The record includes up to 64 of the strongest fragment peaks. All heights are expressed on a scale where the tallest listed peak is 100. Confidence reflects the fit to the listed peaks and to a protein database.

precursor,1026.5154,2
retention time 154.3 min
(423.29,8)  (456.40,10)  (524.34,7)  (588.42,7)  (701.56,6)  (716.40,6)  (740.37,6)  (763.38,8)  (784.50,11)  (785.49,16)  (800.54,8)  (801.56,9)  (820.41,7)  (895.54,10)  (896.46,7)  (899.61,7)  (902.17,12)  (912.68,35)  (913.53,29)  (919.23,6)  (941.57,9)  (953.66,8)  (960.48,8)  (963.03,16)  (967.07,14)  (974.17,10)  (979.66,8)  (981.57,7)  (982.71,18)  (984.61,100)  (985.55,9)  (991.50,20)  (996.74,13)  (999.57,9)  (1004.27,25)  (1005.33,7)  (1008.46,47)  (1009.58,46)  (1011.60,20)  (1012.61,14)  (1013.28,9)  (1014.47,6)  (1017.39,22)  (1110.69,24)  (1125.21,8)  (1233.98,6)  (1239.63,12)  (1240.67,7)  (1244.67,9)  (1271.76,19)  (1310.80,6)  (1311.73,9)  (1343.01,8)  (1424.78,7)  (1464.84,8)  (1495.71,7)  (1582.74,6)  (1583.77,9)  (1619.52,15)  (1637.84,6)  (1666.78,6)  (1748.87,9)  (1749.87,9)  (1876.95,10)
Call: SNYEDTAGSDIVVITAGIAR [90%]
Mods: none
Theoretical neutral mass: 2051.0171 Da
Mass error: -0.4 ppm
Share of listed intensity explained: 16%
Bonds covered: 6 of 19
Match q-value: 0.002
Neutral mass: 2051.016 Da
Order taken from the database: S1-T6, G8-I11, T15-R20
Annotation: 588.42 is y6, 701.56 is y7, 800.54 is y8, 899.61 is y9, 1271.76 is y13, 1343.01 is y14, 1464.84 is b14, 1110.69 is y11-NH3, 974.17 is y19-H2O++, 763.38 is b7-H2O, 820.41 is b8-H2O, 1017.39 is precursor-H2O++

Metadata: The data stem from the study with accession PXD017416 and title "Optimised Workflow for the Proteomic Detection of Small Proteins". Recorded for this sample: organism: Bacillus subtilis; strain: 168 trp+; material: cells; extract: Arg-C digest; method: LTQ Orbitrap Elite, CID. Frag. method: CID. MS2 resolution: low (0.5 m/z tolerance).